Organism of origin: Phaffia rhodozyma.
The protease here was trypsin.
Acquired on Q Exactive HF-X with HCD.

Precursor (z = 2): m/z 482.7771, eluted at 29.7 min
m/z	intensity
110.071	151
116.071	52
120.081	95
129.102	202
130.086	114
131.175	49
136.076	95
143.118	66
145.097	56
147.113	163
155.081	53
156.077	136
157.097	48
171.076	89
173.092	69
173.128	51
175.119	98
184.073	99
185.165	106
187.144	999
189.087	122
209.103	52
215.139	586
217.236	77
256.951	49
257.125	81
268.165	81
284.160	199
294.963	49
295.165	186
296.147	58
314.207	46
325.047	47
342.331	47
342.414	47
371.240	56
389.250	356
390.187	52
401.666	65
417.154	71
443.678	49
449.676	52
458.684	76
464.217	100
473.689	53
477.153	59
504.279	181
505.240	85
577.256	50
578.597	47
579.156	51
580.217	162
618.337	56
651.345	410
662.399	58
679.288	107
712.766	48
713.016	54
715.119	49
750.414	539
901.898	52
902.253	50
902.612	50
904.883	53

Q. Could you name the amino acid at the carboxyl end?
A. Lysine [K].

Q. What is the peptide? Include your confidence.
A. TLVFDK(+114.04)K
Estimated confidence: 0.99

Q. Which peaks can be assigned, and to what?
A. 120.081 -> imm. F | 129.102 -> y1-H2O | 130.086 -> y1-NH3 | 147.113 -> y1 | 187.144 -> a2 | 215.139 -> b2 | 314.207 -> b3 | 371.240 -> y2-H2O | 389.250 -> y2 | 504.279 -> y3 | 505.240 -> internal-FDK(+114.04) | 651.345 -> y4 | 750.414 -> y5

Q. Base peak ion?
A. m/z: 187.144 | Ion: a2 | Description: the first 2 residues (TL), charge 1+, minus CO

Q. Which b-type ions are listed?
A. b2 and b3.

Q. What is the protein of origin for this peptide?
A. Uncharacterized protein (A0A0F7SWN0), residues 308 to 314.

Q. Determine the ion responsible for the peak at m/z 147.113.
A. That's y1 at m/z 147.113, in other words the last residue (K), charge 1+.